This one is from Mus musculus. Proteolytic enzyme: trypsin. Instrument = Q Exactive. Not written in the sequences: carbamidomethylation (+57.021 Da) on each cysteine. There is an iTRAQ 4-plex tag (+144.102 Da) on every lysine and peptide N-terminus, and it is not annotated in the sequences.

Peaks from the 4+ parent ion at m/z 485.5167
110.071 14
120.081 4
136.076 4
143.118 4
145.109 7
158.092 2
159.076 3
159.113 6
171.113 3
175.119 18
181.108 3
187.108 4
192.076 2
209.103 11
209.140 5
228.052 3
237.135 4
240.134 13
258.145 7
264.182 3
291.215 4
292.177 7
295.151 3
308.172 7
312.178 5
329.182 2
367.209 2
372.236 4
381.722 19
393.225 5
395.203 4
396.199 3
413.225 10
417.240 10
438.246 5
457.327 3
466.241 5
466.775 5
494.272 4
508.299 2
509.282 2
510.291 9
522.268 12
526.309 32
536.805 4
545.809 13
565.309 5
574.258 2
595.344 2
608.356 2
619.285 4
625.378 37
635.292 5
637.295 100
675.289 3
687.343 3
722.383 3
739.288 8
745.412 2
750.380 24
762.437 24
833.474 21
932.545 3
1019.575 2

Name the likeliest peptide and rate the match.
FTEDLVASVAHVLTHR
Chance of being right: 0.99

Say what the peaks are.
- H immonium, 110.071
- F immonium, 120.081
- int. VA-CO, 143.118
- intact tag, 145.109
- y1-NH3, 158.092
- int. AS, 159.076
- int. SV-CO, 159.113
- int. VA, 171.113
- y1, 175.119
- int. AH-CO, 181.108
- int. SV, 187.108
- int. AH, 209.103
- int. HV-CO, 209.140
- int. HV, 237.135
- int. VAS-H2O, 240.134
- int. VAS, 258.145
- a1, 264.182
- b1, 292.177
- y2-NH3, 295.151
- int. VAH, 308.172
- y2, 312.178
- int. ASVA, 329.182
- y6²⁺, 381.722
- b2, 393.225
- int. SVAH, 395.203
- y3-NH3, 396.199
- y3, 413.225
- y7²⁺, 417.240
- y8²⁺, 466.775
- a3, 494.272
- y4-H2O, 508.299
- y4-NH3, 509.282
- y9²⁺, 510.291
- b3, 522.268
- y4, 526.309
- y10-H2O²⁺, 536.805
- y10²⁺, 545.809
- y11²⁺, 595.344
- y5-NH3, 608.356
- b4-H2O, 619.285
- y5, 625.378
- b4, 637.295
- a5, 722.383
- y6-NH3, 745.412
- b5, 750.380
- y6, 762.437
- y7, 833.474
- y8, 932.545
- y9, 1019.575

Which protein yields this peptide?
MTOR-associated protein MEAK7 (Meak7, Q8K0P3), residues 127 to 142.

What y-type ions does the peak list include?
y1, y2, y3, y4, y5, y6, y7, y8, y9, y10 and y11.